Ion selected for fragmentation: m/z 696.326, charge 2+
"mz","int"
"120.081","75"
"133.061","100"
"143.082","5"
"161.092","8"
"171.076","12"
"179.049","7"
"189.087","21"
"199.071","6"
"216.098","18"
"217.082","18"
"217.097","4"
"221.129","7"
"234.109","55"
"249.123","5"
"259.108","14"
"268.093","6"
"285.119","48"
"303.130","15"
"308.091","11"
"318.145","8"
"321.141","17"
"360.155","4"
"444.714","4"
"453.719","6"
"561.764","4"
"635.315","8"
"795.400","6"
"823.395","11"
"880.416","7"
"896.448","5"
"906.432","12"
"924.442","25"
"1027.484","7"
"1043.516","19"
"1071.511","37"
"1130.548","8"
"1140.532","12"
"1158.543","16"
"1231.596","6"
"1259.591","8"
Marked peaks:
mz,ion
133.061,y1+
120.081,immonium F
234.109,y2+
1071.511,b9+
924.442,b8+
189.087,internal ST
1043.516,a9+
216.098,y2-H2O+
217.082,y2-NH3+
321.141,y3+
1158.543,b10+
303.130,y3-H2O+
259.108,b2-H2O+
171.076,internal ST-H2O
906.432,b8-H2O+
1140.532,b10-H2O+
823.395,b7+
635.315,b5+
1130.548,a10+
161.092,internal ST-CO
1259.591,b11+
1231.596,a11+
453.719,b8-H2O++
795.400,a7+
896.448,a8+
249.123,a2+
360.155,b3-H2O+
Call: [Acetyl]-SFTTRSTTFSTN
Match confidence: secure
Formula: C59H90N16O23; Theoretical neutral mass: 1390.6365 Da; Intensity explained: 81%; Cleavages seen: 6 of 11; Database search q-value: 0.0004; Organism: Mus musculus; Neutral mass: 1390.637 Da

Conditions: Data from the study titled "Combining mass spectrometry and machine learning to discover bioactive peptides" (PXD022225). The sample was taken from Mus musculus. Undigested sample; no protease applied. Fragmentation was carried out by HCD.